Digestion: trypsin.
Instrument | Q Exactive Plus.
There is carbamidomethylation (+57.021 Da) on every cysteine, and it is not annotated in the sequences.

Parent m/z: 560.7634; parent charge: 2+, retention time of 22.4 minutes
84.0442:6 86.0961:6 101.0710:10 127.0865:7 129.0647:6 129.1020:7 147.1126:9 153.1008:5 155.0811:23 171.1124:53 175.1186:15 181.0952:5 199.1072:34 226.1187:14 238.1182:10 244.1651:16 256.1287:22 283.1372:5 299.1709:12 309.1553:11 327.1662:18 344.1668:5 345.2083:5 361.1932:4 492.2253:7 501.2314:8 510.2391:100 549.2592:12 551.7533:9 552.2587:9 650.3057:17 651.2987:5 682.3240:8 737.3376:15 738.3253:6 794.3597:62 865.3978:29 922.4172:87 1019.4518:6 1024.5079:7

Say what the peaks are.
175.12 y1; 361.19 y2; 549.26 y4; 650.31 y5; 737.34 y6; 794.36 y7; 865.40 y8; 922.42 y9; 510.24 y10^2; 199.11 b2; 256.13 b3; 327.17 b4; 344.17 y2-17; 501.23 y10-18^2; 181.10 b2-18; 238.12 b3-18; 309.16 b4-18; 171.11 a2; 299.17 a4; 551.75 prec-18^2; 101.07 internal GA-28; 127.09 internal PG-28; 129.06 internal GA; 155.08 internal PG; 226.12 internal PGA; 283.14 internal PGAG; 552.26 prec-18^2 iso1

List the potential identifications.
1. TPGAGSTGMWR (99%)

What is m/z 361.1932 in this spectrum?
The ion y2 gives the peak at m/z 361.1932; it corresponds to the last 2 residues (WR), charge 1+.

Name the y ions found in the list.
y1, y2, y4, y5, y6, y7, y8, y9 and y10.

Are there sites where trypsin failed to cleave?
It has none.

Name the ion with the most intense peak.
The ion at m/z 510.2391 is y10^2, corresponding to the last 10 residues (PGAGSTGMWR), charge 2+.